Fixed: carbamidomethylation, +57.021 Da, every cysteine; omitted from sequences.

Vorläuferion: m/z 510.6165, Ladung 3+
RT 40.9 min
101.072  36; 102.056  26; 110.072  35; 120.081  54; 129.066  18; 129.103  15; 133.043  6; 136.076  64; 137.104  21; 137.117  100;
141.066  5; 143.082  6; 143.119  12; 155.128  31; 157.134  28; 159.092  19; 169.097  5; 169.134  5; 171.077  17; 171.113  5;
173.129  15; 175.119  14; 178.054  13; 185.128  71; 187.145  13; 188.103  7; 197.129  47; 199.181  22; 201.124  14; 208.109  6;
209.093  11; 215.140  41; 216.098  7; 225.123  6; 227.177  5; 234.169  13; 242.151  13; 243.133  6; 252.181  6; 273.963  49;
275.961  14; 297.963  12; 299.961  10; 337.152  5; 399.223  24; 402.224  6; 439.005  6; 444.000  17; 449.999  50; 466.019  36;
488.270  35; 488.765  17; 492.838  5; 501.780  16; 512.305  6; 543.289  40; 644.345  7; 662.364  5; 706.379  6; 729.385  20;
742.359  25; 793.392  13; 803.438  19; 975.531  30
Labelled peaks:
m/z 185.128: y1 +R(+10)
m/z 399.223: y3 +VD
m/z 512.305: y4 +I
m/z 742.359: y6 +DD
m/z 975.531: y8 +PK(+8)
m/z 488.270: y8^2
m/z 644.345: y11^2 +ALQ
m/z 243.133: b2 +EL
m/z 543.289: y9-H2O^2
m/z 225.123: b2-H2O
m/z 102.056: a1
m/z 215.140: a2
m/z 101.072: immonium Q
ID: ELALQPK(+8)DDIVDR(+10)
Match probability: 99%
Chemical formula: C53[13C]12H110N12[15N]6O23 | Calculated monoisotopic mass: 1528.8216 Da | Backbone bonds with an ion: 6 of 12 | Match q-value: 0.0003 | From protein: Glycine--tRNA ligase (GARS1, P41250) | Neutral mass: 1528.828 Da

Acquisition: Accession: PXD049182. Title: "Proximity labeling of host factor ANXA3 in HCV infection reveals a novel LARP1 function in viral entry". Experimental condition: organism: Homo sapiens; hepatitis C virus; strain: Huh7.5; material: cell lysate streptavidin pull-down; extract: biotinylated proteins, streptavidin enrichment, in-gel trypsin digest. Digestion was done with trypsin. Recorded with HCD fragmentation (instrument: Q Exactive).